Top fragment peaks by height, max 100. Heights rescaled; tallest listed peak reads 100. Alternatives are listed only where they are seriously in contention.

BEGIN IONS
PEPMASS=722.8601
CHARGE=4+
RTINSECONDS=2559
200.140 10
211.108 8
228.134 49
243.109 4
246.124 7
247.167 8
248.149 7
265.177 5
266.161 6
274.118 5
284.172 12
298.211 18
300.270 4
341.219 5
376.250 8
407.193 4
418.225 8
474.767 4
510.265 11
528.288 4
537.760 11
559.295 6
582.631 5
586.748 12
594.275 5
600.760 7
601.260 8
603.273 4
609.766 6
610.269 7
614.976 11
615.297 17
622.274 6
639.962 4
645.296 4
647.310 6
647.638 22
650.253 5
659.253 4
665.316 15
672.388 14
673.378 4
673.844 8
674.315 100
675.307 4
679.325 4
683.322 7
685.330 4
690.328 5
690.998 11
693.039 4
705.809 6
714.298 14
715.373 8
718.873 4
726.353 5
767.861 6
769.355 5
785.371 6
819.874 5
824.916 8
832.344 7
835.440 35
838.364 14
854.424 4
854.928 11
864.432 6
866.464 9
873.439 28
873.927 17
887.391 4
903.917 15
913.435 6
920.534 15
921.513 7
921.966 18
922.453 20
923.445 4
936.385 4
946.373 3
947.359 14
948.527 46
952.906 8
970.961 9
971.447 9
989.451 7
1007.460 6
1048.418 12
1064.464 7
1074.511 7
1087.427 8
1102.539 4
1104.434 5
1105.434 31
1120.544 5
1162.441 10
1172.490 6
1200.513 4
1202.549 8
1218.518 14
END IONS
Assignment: R[Label:13C(6)]PPSDLYLPPPDHGAPAR[Label:13C(6)]GS[Phospho]PHSEGGK[Label:2H(4)]
ID confidence: very likely
PTMs: a heavy SILAC label on R1, a heavy SILAC label on R18, phosphorylation on S20 and a SILAC label on K27 | Formula: C110[13C]12H183[2H]4N38O41P | Mass error: +0.2 ppm | Matched intensity: 27% | Cleavages seen: 9 of 26 | From protein: Nuclear receptor corepressor 2 (NCOR2, Q9Y618) | Location: 2175-2201 | Organism: Homo sapiens | Stretches of unproven order: R1-D5, P10-D12, H13-S20, P21-E24
Fragment matches:
y_3: 265.18
internal-PPPD: 407.19
b_7++: 418.23
b_8++: 474.77
b_5: 559.30
y_18+++: 615.30
y_19+++: 647.64
b_6: 672.39
y_20+++: 685.33
y_14-H2O++: 690.33
y_7: 715.37
y_15-H3PO4++: 718.87
y_15++: 767.86
y_17-H3PO4++: 824.92
b_7: 835.44
y_18-H3PO4++: 873.44
b_26+++: 913.44
a_8: 920.53
y_19-H3PO4++: 921.97
b_8: 948.53
y_19++: 970.96

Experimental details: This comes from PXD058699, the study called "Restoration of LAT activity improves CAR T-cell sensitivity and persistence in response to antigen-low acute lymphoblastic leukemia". Sample origin: Homo sapiens. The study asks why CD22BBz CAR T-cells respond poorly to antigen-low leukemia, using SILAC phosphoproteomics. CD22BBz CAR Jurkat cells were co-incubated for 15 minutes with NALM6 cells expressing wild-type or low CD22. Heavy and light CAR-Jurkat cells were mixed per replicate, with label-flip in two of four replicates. Experimental condition: strain: Jurkat (CD22BBz CAR clone) co-incubated with NALM6; material: cells; time: 15 min co-incubation; extract: phosphopeptides (TiO2 and Fe-NTA enrichment); fraction: high pH fraction 5. Proteins were subjected to digestion with trypsin. Data were collected with HCD fragmentation on Q Exactive HF-X.